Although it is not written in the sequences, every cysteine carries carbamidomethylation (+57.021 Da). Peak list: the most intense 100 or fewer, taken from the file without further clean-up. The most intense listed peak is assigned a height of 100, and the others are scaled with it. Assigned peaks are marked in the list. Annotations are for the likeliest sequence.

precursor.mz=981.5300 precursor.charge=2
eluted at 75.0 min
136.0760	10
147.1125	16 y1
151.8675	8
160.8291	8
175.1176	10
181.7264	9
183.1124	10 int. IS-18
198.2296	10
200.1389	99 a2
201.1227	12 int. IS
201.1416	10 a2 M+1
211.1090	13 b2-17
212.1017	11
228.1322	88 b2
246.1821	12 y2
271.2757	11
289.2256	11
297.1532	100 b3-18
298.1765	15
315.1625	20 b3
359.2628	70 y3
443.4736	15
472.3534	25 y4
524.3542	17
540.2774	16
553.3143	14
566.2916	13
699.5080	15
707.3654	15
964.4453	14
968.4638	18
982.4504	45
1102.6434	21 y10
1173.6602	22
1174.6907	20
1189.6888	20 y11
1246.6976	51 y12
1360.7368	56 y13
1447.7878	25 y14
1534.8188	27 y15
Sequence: NISLSSNGSNTNSTIILVK [99%]
Mods: none | Molecular formula: C82H144N24O31 | Mass error: +1.3 ppm | Share of listed intensity explained: 67% | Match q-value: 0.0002 | Taxon: Saccharomyces cerevisiae | Measured neutral mass: 1961.045 Da | Residues the ladder does not order: N1-I2, N10-I15

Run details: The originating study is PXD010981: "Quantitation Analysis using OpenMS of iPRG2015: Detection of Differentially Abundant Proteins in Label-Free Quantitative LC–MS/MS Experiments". The sample material stems from Saccharomyces cerevisiae. Sample details: strain: S288c (ATCC 204508); material: tryptic digest of whole cells with spiked-in protein digests; spike-in mixture: sample 1. Digestion: trypsin. Spectra from Q Exactive, fragmentation method HCD.